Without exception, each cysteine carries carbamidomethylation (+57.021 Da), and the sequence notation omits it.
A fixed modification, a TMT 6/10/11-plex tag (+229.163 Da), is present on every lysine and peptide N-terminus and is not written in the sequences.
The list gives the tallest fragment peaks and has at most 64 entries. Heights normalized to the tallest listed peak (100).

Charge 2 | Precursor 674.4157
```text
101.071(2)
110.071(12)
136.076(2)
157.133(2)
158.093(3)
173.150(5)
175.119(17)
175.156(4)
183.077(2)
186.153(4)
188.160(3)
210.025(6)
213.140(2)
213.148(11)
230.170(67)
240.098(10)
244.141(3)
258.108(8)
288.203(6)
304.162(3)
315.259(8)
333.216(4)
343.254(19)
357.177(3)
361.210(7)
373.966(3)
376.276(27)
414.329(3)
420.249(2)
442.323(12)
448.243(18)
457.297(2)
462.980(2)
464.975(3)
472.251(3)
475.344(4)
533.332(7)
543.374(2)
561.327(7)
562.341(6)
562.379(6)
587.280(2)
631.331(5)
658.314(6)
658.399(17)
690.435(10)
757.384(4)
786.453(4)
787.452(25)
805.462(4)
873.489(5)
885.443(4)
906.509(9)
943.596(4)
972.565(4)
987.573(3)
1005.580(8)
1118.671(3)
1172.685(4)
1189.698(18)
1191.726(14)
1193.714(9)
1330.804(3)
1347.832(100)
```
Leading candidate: LVTDQSVK
Conf.: near certain, 99%
Mods: only the fixed ones
Error: -0.5 ppm
Matched intensity: 58%
Bonds covered: 7 of 7
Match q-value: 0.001
Measured neutral mass: 1346.817 Da
Order not fixed by the main ion series: none
Annotated peaks: immonium Q (101.071); cleaved tag (230.170); a1+ (315.259); b1+ (343.254); y1+ (376.276); a2+ (414.329); b2+ (442.323); y2+ (475.344); b3+ (543.374); y3+ (562.379); b4+ (658.399); y4+ (690.435); b5+ (786.453); y5-H2O+ (787.452); y5+ (805.462); b6+ (873.489); y6+ (906.509); b7+ (972.565); y7-H2O+ (987.573); y7+ (1005.580); parent+ (1347.832)

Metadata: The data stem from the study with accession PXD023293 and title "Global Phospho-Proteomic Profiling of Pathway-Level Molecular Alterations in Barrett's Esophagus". Taxon: Homo sapiens. Recorded for this sample: material: esophageal biopsy; multiplexed: Barrett's esophagus, paired adjacent normal and non-Barrett's control biopsies. The proteins were cleaved with trypsin. The instrument in this experiment was Q Exactive HF-X. Note that fragments of known charge are reported as if singly charged.